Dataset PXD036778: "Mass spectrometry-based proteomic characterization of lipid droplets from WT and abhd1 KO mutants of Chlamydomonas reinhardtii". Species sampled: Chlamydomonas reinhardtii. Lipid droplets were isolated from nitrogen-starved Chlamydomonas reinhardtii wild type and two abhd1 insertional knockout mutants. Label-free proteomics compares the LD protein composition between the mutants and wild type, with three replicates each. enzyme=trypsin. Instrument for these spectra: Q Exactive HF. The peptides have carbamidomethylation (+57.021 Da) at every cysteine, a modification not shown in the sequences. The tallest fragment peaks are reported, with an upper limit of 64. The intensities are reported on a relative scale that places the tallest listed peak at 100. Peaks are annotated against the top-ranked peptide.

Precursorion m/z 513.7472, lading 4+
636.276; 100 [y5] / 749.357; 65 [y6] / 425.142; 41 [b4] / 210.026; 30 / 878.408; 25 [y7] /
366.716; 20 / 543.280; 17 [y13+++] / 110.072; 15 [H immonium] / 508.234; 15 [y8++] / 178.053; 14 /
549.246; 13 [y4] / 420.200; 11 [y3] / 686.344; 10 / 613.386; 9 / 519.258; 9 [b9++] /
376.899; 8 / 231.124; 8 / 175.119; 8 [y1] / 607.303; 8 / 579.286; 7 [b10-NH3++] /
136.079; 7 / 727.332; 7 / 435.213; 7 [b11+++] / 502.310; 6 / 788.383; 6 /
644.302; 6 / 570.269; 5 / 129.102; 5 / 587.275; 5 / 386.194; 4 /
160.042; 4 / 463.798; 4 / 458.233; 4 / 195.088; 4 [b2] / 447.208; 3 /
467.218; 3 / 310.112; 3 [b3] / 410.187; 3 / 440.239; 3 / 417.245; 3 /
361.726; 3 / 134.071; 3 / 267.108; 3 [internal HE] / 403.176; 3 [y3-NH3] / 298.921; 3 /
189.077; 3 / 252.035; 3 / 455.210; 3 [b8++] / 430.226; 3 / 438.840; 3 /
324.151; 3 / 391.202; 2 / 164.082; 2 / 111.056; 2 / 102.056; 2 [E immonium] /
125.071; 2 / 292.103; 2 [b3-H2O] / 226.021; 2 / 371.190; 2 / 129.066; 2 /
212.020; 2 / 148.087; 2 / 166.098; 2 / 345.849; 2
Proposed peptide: HGDDLRNTKHEISEMNR [high]
Mods: none | Elemental formula: C82H134N30O30S | Monoisotopic mass: 2050.9603 Da | Backbone bonds with an ion: 11 of 16 | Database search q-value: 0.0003 | Species: Homo sapiens | Measured neutral mass: 2050.960 Da